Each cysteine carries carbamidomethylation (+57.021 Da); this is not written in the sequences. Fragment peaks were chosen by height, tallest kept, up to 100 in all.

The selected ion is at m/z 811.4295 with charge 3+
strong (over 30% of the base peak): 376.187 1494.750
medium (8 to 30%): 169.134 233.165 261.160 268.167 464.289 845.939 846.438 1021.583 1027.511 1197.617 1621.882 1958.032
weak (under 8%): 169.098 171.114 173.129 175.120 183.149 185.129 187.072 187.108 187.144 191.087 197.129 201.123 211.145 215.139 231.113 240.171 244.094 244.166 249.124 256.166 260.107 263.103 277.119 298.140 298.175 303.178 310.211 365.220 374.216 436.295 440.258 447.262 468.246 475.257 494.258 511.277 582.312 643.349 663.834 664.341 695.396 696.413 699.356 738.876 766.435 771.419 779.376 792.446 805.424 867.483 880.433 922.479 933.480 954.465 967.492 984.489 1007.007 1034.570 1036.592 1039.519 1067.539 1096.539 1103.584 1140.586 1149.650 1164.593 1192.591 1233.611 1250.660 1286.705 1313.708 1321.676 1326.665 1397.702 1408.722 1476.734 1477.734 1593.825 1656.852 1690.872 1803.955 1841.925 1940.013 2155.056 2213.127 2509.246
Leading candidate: LFDVPGLPVPAEGLCTALAHAQR [secure, 99%]
Chemical formula: C109H174N30O31S; Bonds covered: 19 of 22; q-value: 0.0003; From protein: Glycerate dehydrogenase (SRIMR7_16505, A0ABY3Z0W8); Location: 208-230; Order not fixed by the main ion series: L1-F2, P5-G6, G13-L14
What each peak is:
  169.098 internal PA
  169.134 internal VP-CO
  171.114 internal GL
  175.120 y1
  183.149 internal LP-CO
  185.129 internal AL
  187.072 internal EG
  197.129 internal VP
  211.145 internal LP
  233.165 a2
  256.166 internal ALA
  261.160 b2
  263.103 internal FD
  268.167 internal PGL
  298.140 internal PAE
  303.178 y2
  310.211 internal LPV
  365.220 internal PGLP
  374.216 y3
  376.187 b3
  447.262 a4
  464.289 internal PGLPV
  468.246 internal PAEGL
  475.257 b4
  511.277 y4
  582.312 y5
  663.834 y12 2+
  664.341 y12 2+ iso1
  695.396 y6
  699.356 y13 2+
  738.876 y14-H2O 2+
  766.435 y7
  805.424 prec-H2O 3+
  845.939 y16 2+
  846.438 y16 2+ iso1
  867.483 y8
  922.479 y18-NH3 2+
  1027.511 y9
  1197.617 y11
  1326.665 y12
  1397.702 y13
  1476.734 y14-H2O
  1477.734 y14-NH3
  1494.750 y14
  1593.825 y15
  1690.872 y16
  1803.955 y17
  1940.013 y19-H2O
  1958.032 y19

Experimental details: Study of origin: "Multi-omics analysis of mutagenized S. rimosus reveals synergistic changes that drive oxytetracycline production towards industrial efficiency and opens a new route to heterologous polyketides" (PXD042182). The biological material was derived from Streptomyces rimosus subsp. rimosus. For digestion, trypsin was used. Mass spectrometer: Q Exactive HF. The peak lists were processed by MaxQuant, which moves fragments of known charge to their 1+ m/z.